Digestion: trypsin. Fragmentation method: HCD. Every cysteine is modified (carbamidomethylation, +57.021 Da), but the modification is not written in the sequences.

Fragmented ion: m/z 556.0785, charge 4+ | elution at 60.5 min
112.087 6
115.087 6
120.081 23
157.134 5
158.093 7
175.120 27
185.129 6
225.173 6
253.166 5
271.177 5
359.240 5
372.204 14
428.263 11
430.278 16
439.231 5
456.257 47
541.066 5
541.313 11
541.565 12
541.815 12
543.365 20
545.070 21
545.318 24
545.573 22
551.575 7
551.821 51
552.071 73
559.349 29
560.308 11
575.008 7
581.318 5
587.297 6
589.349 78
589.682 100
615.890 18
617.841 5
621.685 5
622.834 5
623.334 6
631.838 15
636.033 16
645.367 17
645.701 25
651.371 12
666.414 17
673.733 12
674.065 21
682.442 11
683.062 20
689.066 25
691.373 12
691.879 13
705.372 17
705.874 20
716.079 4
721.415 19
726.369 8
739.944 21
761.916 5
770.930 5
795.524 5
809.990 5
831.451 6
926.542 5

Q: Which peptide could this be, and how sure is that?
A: RLGEMRFTLGTFLRLAALR, secure

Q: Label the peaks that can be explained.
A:
imm. R-NH3 112.087
imm. F 120.081
LA-CO internal 157.134
y1-NH3+ 158.093
y1+ 175.120
LA internal 185.129
b2-NH3+ 253.166
y2-NH3+ 271.177
y3+ 359.240
b6++ 372.204
a4+ 428.263
y4+ 430.278
b4-NH3+ 439.231
b4+ 456.257
y5+ 543.365
precursor-H2O++++ 551.575
precursor-NH3++++ 551.821
precursor-NH3++++ isotope 552.071
y10++ 559.349
b14+++ 560.308
b10++ 581.318
b5+ 587.297
y15+++ 589.349
y15+++ isotope 589.682
y11++ 615.890
b16+++ 621.685
b11-H2O++ 622.834
b11-H2O++ isotope 623.334
b11++ 631.838
b17+++ 645.367
b17+++ isotope 645.701
y17+++ 651.371
y12++ 666.414
y6-NH3+ 682.442
b18+++ 683.062
y18+++ 689.066
b12++ 705.372
b12++ isotope 705.874
b6-NH3+ 726.369
y13++ 739.944
b13++ 761.916
y7-NH3+ 795.524
b14-NH3++ 831.451

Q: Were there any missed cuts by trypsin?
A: The peptide has 3, after R1, R6 and R14.